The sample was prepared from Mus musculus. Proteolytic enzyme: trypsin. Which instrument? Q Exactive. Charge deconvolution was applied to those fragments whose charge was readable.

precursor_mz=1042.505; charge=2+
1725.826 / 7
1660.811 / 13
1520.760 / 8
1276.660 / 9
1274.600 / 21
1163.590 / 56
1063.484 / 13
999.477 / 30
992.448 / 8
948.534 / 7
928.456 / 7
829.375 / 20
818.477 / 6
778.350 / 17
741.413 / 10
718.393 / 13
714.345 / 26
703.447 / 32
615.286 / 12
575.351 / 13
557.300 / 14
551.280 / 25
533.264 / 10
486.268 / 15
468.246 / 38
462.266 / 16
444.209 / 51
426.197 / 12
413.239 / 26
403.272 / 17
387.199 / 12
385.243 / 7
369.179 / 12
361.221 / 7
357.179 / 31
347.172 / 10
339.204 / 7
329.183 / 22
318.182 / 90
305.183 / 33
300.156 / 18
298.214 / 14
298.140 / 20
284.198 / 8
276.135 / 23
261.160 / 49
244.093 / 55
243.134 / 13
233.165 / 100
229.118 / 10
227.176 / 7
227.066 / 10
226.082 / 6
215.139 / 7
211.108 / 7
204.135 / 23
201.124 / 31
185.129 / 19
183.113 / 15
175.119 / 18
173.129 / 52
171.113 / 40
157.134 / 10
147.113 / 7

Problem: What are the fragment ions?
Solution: 147.113 -> y1, 204.135 -> y2, 305.183 -> y3, 468.246 -> y4, 615.286 -> y5, 778.350 -> y6, 992.448 -> y8, 1063.484 -> y9, 261.160 -> b2, 318.182 -> b3, 551.280 -> y5-CH4SO, 714.345 -> y6-CH4SO, 829.375 -> y7-CH4SO, 999.477 -> y9-CH4SO, 1274.600 -> y11-CH4SO, 233.165 -> a2, 284.198 -> internal IGL, 300.156 -> internal GLE, 347.172 -> internal FQA, 413.239 -> internal IGLE

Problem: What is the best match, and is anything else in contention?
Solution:
- FIGLESVFQAVDYM(+15.99)YTGK, 99%